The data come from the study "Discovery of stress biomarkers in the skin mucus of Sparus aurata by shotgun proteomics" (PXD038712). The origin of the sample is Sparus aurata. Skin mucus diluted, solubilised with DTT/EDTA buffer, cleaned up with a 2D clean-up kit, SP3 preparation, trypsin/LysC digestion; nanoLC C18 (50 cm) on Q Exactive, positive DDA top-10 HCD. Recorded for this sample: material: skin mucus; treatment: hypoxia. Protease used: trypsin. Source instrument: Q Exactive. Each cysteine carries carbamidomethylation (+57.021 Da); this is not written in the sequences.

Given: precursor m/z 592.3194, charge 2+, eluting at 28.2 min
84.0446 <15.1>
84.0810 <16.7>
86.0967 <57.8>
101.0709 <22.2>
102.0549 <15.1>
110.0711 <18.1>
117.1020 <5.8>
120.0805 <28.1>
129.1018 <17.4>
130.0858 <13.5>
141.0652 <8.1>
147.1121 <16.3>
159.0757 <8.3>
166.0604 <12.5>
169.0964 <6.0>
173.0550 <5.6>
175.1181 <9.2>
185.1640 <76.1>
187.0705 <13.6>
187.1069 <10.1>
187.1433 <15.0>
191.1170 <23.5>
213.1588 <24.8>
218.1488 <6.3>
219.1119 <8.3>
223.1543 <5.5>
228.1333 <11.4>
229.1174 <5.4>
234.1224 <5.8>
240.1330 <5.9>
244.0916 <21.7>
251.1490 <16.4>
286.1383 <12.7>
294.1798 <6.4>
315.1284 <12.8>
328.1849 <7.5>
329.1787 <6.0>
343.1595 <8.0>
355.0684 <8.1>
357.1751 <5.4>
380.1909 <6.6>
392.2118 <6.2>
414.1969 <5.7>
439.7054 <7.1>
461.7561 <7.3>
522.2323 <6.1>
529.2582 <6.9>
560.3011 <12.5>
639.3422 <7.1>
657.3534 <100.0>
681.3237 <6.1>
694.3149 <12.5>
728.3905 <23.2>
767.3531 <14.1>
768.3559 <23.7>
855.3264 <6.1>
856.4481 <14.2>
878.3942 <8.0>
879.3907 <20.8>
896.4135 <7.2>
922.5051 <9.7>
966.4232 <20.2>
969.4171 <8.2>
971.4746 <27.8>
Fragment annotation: {"immonium K-17": 84.0810, "immonium L/I": 86.0967, "y1-18": 129.1018, "y1-17": 130.0858, "y1": 147.1121, "int(AP)": 169.0964, "int(DG)": 173.0550, "a2": 185.1640, "y2-17": 187.1069, "b2": 213.1588, "int(LD)": 229.1174, "int(AAP)": 240.1330, "int(DGA)": 244.0916, "int(LDG)": 286.1383, "int(DGAA)": 315.1284, "b3": 328.1849, "y7^2": 329.1787, "int(LDGA)": 357.1751, "y4": 392.2118, "int(PATSG)": 414.1969, "y6": 560.3011, "y7-18": 639.3422, "y7": 657.3534, "y8": 728.3905, "y10": 856.4481, "y11": 971.4746}
Peptide: VLDGAAPPATSGK - very high, 99%
Formula: C51H86N14O18 | Theoretical neutral mass: 1182.6245 Da | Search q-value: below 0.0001 | Source protein: Kinectin 1 (KTN1, A0A671USX8) | Species: Sparus aurata